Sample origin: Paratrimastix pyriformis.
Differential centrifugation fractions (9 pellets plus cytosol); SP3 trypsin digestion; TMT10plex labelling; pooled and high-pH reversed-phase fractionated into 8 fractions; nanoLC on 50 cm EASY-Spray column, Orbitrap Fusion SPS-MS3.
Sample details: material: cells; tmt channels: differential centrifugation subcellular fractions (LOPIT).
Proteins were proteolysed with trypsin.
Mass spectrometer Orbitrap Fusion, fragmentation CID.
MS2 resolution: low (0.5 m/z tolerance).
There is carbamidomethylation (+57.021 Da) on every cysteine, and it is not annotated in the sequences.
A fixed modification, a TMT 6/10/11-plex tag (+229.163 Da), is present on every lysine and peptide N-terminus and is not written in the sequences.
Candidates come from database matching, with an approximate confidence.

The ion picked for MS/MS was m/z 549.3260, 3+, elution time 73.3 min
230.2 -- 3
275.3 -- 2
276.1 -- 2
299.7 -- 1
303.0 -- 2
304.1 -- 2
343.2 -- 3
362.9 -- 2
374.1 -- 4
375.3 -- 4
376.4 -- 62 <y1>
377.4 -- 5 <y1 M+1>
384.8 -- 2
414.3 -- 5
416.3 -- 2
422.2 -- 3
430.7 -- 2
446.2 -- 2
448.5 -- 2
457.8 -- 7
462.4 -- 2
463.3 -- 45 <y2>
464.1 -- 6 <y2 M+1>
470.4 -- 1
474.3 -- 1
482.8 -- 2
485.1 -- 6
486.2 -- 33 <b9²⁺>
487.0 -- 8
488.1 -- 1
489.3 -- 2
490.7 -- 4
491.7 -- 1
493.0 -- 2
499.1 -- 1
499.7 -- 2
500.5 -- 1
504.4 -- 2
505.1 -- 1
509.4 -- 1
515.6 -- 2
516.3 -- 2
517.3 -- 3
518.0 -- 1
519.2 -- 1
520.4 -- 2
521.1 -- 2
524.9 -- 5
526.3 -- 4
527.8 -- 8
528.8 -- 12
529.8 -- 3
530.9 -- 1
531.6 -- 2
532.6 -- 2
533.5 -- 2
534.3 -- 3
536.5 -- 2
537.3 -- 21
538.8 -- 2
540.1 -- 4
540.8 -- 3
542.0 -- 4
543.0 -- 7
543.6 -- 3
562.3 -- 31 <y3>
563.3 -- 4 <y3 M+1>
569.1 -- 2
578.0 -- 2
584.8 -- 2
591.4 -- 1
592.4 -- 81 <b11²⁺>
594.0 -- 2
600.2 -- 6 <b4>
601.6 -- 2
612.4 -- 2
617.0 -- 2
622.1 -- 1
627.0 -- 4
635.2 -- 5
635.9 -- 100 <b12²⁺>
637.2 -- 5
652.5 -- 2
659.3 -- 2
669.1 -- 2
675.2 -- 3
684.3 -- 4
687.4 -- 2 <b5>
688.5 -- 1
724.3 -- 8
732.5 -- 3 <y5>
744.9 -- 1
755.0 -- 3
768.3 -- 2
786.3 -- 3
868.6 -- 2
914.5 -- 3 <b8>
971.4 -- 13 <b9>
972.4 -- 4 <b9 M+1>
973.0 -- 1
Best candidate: QGGQSVGAGIVSK 0.99
Modified residues: only the fixed ones
Chemical formula: C65[13C]8H126N18[15N]2O22
Intensity explained: 61%
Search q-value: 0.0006
Source protein: Eukaryotic peptide chain release factor GTP-binding subunit ERF3A (PAPYR_1343, A0ABQ8USP8)
Location: 634-646
Measured neutral mass: 1644.956 Da
Residues the ladder does not order: Q1-Q4, V6-A8